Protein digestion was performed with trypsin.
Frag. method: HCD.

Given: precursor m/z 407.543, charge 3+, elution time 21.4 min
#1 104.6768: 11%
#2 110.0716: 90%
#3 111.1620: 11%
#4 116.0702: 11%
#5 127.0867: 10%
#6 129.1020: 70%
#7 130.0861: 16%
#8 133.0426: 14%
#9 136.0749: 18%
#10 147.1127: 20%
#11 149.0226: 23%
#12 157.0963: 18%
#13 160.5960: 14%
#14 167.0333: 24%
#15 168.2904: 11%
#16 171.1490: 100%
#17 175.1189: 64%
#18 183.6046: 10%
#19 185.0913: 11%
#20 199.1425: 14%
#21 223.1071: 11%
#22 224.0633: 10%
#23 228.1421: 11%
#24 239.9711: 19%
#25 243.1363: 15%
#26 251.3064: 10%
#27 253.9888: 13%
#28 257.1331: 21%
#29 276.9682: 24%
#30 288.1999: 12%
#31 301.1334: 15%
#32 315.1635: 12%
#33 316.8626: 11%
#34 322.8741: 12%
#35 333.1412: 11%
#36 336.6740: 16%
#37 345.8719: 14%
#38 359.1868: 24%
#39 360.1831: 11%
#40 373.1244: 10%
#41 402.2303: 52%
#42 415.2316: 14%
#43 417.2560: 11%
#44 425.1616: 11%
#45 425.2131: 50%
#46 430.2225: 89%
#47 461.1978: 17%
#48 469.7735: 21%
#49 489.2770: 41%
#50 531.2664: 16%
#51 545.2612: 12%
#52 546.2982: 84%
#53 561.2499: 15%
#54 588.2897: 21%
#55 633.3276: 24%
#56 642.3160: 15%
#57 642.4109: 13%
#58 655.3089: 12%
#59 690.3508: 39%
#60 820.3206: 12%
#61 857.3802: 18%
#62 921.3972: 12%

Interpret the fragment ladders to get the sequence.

The precursor's neutral mass is 1219.607 Da, given m/z 407.543 and charge 3+.

y series, C-terminal end first, starting from the mass of water plus a proton (19.018):
y1 175.1189: +156.1011 = R
y2 288.1999: +113.0810 = L/I
y4 489.2770: +201.0771 = a gap that could be N + S
y5 546.2982: +57.0212 = G
y6 633.3276: +87.0294 = S
y7 690.3508: +57.0232 = G
Last y ion to MH+: 530.26 = a gap, left open

We read the b series from the N-terminus, starting from a proton (1.007):
b2 228.1421: +227.1348 = a gap that could be A + R, or L/I + N, or Q + V
b3 359.1868: +131.0447 = M
b4 430.2225: +71.0357 = A
b5 531.2664: +101.0439 = T
b6 588.2897: +57.0233 = G

Together the steps give {227.1348}MATGSG{201.0771}LR, with each open stretch written as its mass. L stands for leucine or isoleucine, which have the same mass.

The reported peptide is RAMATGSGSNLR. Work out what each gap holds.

RA accounts for the 227.1348 gap (calc. 227.138).
SN accounts for the 201.0771 gap (calc. 201.075).
Total: 1219.609 Da calculated, 1219.607 Da from the precursor.

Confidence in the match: very high
Fragment matches: 175.1189 y1, 228.1421 b2, 257.1331 b5-H2O 2+, 288.1999 y2, 315.1635 internal SNL, 336.6740 y7-H2O 2+, 359.1868 b3, 402.2303 a4, 430.2225 b4, 489.2770 y4, 531.2664 b5, 546.2982 y5, 588.2897 b6, 633.3276 y6, 690.3508 y7